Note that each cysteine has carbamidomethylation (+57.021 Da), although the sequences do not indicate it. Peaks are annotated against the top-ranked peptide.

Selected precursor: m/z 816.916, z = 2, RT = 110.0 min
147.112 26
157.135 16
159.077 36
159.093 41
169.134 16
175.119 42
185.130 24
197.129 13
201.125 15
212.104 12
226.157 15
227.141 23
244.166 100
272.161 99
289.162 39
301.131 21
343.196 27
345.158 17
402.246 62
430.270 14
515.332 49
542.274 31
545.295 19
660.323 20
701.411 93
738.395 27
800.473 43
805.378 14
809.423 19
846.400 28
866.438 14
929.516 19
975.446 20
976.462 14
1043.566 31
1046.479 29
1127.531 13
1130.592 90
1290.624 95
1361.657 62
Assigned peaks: 157.135 -> int(AL-CO), 159.077 -> b2, 159.093 -> imm. W, 175.119 -> y1, 185.130 -> int(AL), 244.166 -> a3, 272.161 -> b3, 289.162 -> y2, 343.196 -> b4, 345.158 -> int(LAC), 402.246 -> y3, 515.332 -> y4, 701.411 -> y5, 800.473 -> y6, 929.516 -> y7, 1043.566 -> y8, 1130.592 -> y9, 1290.624 -> y10, 1361.657 -> y11
Best hit: SALACSNEVWILNR [99%]
Modified residues: only the fixed ones
Formula: C70H113N21O22S
Calculated monoisotopic mass: 1631.8090 Da
Explained intensity: 71%
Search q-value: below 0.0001
Protein match: Aminopeptidase N (Anpep, P15684)
Protein positions: 829-842
Species: Rattus norvegicus
Order not shown by the fragments: S1-A2

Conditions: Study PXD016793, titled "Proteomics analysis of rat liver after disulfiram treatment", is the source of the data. The sample under study is from Rattus norvegicus. Recorded for this sample: strain: Sprague-Dawley; material: liver; treatment: none (standard diet alone); dose: 0 mg/kg body weight; medium: standard diet; time: 12 weeks. The enzyme used for digestion was trypsin. Peptides were fragmented with HCD and the spectra were recorded on Q Exactive.